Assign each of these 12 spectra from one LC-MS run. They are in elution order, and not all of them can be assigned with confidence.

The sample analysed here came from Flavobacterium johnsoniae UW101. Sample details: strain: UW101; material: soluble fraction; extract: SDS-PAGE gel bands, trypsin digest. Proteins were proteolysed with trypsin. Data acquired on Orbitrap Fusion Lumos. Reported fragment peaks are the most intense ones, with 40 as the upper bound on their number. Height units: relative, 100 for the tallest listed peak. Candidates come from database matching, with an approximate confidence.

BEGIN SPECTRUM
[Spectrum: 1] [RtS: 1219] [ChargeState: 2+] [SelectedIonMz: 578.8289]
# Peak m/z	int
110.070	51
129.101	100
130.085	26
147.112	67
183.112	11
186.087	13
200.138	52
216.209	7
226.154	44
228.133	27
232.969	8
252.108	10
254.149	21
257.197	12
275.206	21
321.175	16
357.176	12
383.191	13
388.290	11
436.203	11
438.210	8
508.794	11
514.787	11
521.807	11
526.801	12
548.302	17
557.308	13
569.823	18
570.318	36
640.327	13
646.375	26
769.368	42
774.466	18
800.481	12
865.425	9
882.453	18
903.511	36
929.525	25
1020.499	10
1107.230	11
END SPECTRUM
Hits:
- [+26.0157]-NLEKEEIKK 0.85
- something else 0.15
Assignments:
y1-18 129.10
y1-17 130.09
y1 147.11
a2 226.15
b2 254.15
y2-18 257.20
y2 275.21
b3 383.19
y3 388.29
prec-18^2 569.82
prec-17^2 570.32
b5 640.33
y5 646.38
b6 769.37
y6 774.47
b7-17 865.43
b7 882.45
y7 903.51

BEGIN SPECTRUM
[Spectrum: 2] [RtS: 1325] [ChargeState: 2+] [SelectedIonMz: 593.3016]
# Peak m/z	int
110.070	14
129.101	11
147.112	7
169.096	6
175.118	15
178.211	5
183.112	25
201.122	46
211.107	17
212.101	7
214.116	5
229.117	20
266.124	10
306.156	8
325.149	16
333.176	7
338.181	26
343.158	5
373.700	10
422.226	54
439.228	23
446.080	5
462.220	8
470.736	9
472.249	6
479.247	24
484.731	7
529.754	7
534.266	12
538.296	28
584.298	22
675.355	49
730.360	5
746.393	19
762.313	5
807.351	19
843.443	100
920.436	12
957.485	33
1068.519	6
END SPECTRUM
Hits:
- EVNPAHVYTR 0.99
Assignments:
imm(H) 110.07
int. PA 169.10
y1 175.12
a2 201.12
b2-18 211.11
int. NP 212.10
int. VN 214.12
b2 229.12
int. PAH 306.16
b3-18 325.15
y5^2 338.18
b3 343.16
y6^2 373.70
y7^2 422.23
y3 439.23
y8-17^2 470.74
y8^2 479.25
y4 538.30
prec-18^2 584.30
y5 675.36
y6 746.39
y7 843.44
y8 957.49

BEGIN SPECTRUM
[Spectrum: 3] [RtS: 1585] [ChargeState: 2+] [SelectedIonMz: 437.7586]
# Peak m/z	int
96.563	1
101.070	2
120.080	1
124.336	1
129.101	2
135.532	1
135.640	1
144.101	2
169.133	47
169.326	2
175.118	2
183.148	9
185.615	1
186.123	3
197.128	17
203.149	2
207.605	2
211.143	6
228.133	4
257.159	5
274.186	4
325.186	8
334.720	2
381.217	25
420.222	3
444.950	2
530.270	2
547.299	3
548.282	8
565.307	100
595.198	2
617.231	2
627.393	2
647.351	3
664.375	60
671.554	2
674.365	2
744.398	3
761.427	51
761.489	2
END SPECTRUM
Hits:
- IPVQYAR[+28.0313] 0.90
Assignments:
imm(Q) 101.07
int. PV-28 169.13
a2 183.15
y1-17 186.12
int. PV 197.13
y1 203.15
b2 211.14
int. VQ 228.13
y2-17 257.16
y2 274.19
int. PVQ 325.19
y6^2 381.22
y3-17 420.22
y4-18 547.30
y4-17 548.28
y4 565.31
y5-17 647.35
y5 664.38
y6-17 744.40
y6 761.43

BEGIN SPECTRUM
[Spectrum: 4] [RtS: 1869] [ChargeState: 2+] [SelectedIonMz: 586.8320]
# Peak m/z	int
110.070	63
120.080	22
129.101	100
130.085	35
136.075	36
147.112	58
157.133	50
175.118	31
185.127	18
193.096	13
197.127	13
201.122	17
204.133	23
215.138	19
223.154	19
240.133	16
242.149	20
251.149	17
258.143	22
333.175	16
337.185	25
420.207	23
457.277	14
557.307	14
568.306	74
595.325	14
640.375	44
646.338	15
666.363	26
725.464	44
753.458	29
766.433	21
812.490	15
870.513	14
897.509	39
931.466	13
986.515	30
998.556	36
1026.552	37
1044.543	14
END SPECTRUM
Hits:
- [+26.0157]-RLSLSGISGEK 0.30
- something else 0.70
Assignments:
y1-18 129.10
y1-17 130.09
y1 147.11
y2-18 258.14
y3 333.18
y4 420.21
b6 640.38
a7 725.46
b7 753.46
b9 897.51
a10 998.56
b10 1026.55

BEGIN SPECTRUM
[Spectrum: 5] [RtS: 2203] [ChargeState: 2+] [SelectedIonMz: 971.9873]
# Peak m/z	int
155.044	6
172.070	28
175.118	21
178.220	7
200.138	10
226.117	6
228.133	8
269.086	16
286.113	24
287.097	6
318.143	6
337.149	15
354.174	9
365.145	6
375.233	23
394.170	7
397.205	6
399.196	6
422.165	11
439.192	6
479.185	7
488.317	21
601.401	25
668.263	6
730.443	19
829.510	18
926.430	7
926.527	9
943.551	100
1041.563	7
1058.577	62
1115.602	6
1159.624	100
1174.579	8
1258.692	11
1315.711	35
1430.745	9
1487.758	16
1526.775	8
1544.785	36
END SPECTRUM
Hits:
- GNNLGGDGVTN[+0.9840]NVEILTVR 0.98
Assignments:
b2-17 155.04
b2 172.07
y1 175.12
int. NL-28 200.14
int. NL 228.13
b3-17 269.09
b3 286.11
int. GGDG 287.10
y3 375.23
b4 399.20
b5-17 439.19
y4 488.32
y5 601.40
b8-17 668.26
y6 730.44
y7 829.51
y8-17 926.53
y8 943.55
y9 1058.58
y10 1159.62
y11 1258.69
y12 1315.71
y13 1430.75
y14 1487.76
y15-18 1526.78
y15 1544.79

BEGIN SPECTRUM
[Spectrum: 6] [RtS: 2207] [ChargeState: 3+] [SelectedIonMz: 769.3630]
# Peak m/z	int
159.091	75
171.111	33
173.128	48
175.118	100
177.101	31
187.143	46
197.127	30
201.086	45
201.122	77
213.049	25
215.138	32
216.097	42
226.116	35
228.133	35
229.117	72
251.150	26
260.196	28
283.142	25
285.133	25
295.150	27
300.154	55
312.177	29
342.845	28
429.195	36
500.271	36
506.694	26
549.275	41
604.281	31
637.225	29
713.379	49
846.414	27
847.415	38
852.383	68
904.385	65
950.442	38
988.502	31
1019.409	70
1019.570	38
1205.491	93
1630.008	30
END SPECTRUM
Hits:
- [+42.0106]-KETVVNFQLWDANDYEHR 0.90
Assignments:
imm(W) 159.09
b1 171.11
int. TV-28 173.13
y1 175.12
int. TV 201.12
y2-17 295.15
b2 300.15
y2 312.18
b4 500.27
y4 604.28
b6 713.38
y7 904.39
b8 988.50
y8 1019.41
y9 1205.49

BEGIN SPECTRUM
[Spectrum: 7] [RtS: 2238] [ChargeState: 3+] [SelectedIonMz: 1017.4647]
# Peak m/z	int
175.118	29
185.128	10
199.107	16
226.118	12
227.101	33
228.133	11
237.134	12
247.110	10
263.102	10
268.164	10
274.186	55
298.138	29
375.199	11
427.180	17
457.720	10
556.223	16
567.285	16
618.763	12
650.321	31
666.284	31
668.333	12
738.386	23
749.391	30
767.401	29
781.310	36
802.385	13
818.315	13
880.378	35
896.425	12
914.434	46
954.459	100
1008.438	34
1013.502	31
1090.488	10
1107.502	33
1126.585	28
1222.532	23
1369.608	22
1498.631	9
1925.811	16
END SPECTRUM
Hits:
- VHTSAATVM[+15.9949]VLPEAEEFDVQVDM[+31.9898]NDVR 0.85
- something else 0.15
Assignments:
y1 175.12
int. PE-28 199.11
int. PE 227.10
int. VQ 228.13
b2 237.13
int. VM[+15.9949] 247.11
int. FD 263.10
y2 274.19
int. PEA 298.14
b8-18^2 375.20
int. PEAE 427.18
b9^2 457.72
int. PEAEE 556.22
b6 567.29
b7-18 650.32
y5 666.28
b7 668.33
b8-18 749.39
b8 767.40
y6 781.31
y7 880.38
b9-18 896.43
b9 914.43
y8 1008.44
b10 1013.50
y9 1107.50
b11 1126.59
y10 1222.53
y11 1369.61
y12 1498.63

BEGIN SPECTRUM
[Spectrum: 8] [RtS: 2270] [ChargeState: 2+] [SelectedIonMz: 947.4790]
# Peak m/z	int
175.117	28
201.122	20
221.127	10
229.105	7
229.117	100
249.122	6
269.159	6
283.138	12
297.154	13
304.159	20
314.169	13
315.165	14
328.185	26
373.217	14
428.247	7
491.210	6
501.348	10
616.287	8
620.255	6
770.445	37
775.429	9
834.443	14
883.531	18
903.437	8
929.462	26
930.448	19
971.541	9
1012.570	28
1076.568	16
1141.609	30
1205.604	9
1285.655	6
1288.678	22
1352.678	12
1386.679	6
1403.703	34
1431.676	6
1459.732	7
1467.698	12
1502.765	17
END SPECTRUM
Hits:
- VEVVDFEELGM[+15.9949]EAVR[+28.0313]K 0.85
- something else 0.15
Assignments:
a2 201.12
b2 229.12
int. VVD 314.17
b3 328.19
int. VDFE 491.21
y4 501.35
y7-64 770.45
y7 834.44
y8-64 883.53
y9-64 1012.57
y9 1076.57
y10-64 1141.61
y10 1205.60
y11-64 1288.68
y11 1352.68
y12-64 1403.70
y12 1467.70
y13-64 1502.77

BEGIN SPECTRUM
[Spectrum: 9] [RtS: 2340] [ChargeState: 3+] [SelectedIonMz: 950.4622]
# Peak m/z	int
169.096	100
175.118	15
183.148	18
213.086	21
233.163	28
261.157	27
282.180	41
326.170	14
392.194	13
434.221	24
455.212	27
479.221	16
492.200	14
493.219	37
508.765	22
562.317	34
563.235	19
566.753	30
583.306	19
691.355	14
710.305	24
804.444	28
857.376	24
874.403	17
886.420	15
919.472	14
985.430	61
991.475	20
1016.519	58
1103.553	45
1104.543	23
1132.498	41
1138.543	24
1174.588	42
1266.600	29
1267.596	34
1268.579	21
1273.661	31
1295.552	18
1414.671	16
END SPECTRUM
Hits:
- [+26.0157]-AALPPC[+57.0215]HAFFQFYVASPDLEKGETK 0.75
- something else 0.25
Assignments:
b2 169.10
int. PD 213.09
b3 282.18
int. PDL 326.17
y4 434.22
int. PDLE 455.21
int. PPC[+57.0215]H 492.20
y9^2 508.77
y5 562.32
int. PPC[+57.0215]HA 563.24
int. PDLEK 583.31
y6 691.36
int. PPC[+57.0215]HAF 710.31
y7 804.44
y8 919.47
b9 991.48
y9 1016.52
y10 1103.55
b10 1138.54
y11 1174.59
b11 1266.60
b11 13C 1267.60
y12 1273.66

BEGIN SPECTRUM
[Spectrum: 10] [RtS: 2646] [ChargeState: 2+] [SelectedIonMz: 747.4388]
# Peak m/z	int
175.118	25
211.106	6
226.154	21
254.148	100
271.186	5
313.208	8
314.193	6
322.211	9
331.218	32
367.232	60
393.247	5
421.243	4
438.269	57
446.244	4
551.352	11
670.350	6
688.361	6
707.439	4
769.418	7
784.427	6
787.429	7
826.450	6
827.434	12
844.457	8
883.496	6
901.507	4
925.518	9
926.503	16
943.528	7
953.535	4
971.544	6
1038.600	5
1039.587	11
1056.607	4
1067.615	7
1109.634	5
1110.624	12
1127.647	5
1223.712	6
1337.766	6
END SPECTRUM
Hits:
- [+26.0157]-INIAIVGVLEDRR 0.90
Assignments:
y1 175.12
a2 226.15
b2 254.15
y2-18 313.21
y2-17 314.19
y2 331.22
b3 367.23
b4-17 421.24
b4 438.27
y3 446.24
b5 551.35
b7 707.44
y7-18 826.45
y7-17 827.43
y7 844.46
y8-18 925.52
y8-17 926.50
y8 943.53
y9-18 1038.60
y9-17 1039.59
y9 1056.61
y10-18 1109.63
y10-17 1110.62
y10 1127.65
y11-17 1223.71

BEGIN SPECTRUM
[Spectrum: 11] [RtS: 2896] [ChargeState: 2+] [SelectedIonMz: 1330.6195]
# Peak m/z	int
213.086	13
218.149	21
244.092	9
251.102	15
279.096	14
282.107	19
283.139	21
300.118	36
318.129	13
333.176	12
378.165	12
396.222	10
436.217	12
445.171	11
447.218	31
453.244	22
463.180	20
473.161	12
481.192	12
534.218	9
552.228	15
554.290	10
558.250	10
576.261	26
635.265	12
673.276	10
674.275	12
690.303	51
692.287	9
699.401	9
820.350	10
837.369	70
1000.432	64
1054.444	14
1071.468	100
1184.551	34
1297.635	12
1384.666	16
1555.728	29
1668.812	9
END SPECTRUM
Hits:
- [+42.0106]-TSSYATGPANLGNSLIAYFNENDAK 0.90
Assignments:
b2-18 213.09
y2 218.15
int. NE 244.09
int. SY 251.10
int. PAN 283.14
b3-18 300.12
b3 318.13
y3 333.18
int. PANL 396.22
y4 447.22
int. PANLG 453.24
b4-18 463.18
int. NEND 473.16
b4 481.19
b5-18 534.22
b5 552.23
y5-18 558.25
y5 576.26
b6-18 635.27
y6-17 673.28
y6 690.30
b7-18 692.29
y7-17 820.35
y7 837.37
y8 1000.43
y9-17 1054.44
y9 1071.47
y10 1184.55
y11 1297.64
y12 1384.67
y14 1555.73
y15 1668.81

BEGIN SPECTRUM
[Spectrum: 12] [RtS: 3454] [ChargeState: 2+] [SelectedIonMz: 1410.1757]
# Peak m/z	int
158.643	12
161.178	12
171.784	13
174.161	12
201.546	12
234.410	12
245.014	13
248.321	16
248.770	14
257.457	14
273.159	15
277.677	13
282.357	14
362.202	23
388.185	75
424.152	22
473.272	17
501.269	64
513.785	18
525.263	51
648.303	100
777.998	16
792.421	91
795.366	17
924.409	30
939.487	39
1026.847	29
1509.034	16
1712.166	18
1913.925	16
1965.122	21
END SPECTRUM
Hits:
- [+26.0157]-VFDLM[+15.9949]FELGATEEQLDFPAVYGSAK 0.40
- something else 0.60
Assignments:
b2 273.16
y4 362.20
b3 388.19
int. M[+15.9949]FE 424.15
a4 473.27
b4 501.27
y5 525.26
b5 648.30
y8 792.42
b6 795.37
b7 924.41
y9 939.49